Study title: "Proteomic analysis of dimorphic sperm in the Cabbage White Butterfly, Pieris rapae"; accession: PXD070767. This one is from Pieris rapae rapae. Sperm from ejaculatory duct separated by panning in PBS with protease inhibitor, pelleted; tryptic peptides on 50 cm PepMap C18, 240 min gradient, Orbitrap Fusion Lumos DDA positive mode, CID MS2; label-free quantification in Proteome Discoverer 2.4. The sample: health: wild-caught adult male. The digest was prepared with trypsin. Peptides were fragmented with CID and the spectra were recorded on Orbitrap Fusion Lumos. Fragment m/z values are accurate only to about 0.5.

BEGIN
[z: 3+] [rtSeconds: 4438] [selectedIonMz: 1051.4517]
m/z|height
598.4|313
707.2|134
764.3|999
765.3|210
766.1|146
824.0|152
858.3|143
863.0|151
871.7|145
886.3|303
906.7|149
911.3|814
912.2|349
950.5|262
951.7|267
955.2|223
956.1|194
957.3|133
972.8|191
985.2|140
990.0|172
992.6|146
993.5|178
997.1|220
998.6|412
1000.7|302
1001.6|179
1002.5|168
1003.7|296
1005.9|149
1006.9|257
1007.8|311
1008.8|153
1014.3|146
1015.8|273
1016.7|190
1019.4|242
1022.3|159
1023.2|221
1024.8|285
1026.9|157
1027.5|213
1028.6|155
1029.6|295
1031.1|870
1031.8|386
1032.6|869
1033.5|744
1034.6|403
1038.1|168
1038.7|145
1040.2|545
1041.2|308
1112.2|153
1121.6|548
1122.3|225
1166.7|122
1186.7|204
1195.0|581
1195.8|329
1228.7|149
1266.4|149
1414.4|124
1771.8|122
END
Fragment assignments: y6 at 764.3, y7 +F at 911.3, y8 +E at 1040.2, y15^2 at 951.7, b11^2 at 707.2, b14^2 +IED at 886.3, b15^2 +E at 950.5, b16^2 +N at 1007.8, b19^2 +VEF at 1195.0, y8-H2O at 1022.3, y9-NH3 at 1122.3, b16-H2O^2 at 998.6, b18^2 or b9 at 1121.6, y6 isotope at 765.3, y7 isotope at 912.2, y8 isotope at 1041.2
Peptide call: (+57.02)-IPENALEC(+57.02)HEYIEDENVEFPTC(+57.02)C(+57.02)AR [unlikely, 30%]; else something unlisted [likely, 70%]
Observed mass: 3151.333 Da